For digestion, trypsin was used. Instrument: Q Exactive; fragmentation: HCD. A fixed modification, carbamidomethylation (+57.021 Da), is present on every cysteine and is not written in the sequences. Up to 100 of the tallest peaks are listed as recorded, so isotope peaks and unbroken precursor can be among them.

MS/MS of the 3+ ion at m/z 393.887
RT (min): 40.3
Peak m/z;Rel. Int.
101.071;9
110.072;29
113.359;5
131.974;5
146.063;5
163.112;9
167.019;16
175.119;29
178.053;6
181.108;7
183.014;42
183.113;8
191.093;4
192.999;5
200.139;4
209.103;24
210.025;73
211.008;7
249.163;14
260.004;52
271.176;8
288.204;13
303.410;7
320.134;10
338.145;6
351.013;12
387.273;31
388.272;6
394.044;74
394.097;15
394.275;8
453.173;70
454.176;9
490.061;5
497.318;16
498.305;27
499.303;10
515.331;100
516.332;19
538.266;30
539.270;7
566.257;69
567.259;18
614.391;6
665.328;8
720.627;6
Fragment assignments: 175.12 is y1 +R | 288.20 is y2 +L | 387.27 is y3 +V | 515.33 is y4 +Q | 614.39 is y5 +V | 209.10 is b2 +HA | 338.15 is b3 +E | 453.17 is b4 +D | 566.26 is b5 +L | 665.33 is b6 +V | 271.18 is y2-NH3 | 497.32 is y4-H2O | 498.31 is y4-NH3 | 191.09 is b2-H2O | 320.13 is b3-H2O | 181.11 is a2 | 538.27 is a5 | 101.07 is imm. Q | 110.07 is imm. H | 388.27 is y3+i | 454.18 is b4+i | 516.33 is y4+i | 539.27 is a5+i | 567.26 is b5+i
Best candidate: HAEDLVQVLR (prob. 99%)
PTMs: none; Formula: C51H86N16O16; Calculated monoisotopic mass: 1178.6408 Da; Intensity explained: 59%; Cleavages seen: 8 of 9; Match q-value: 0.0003; Precursor neutral mass: 1178.639 Da; Residues the ladder does not order: H1-A2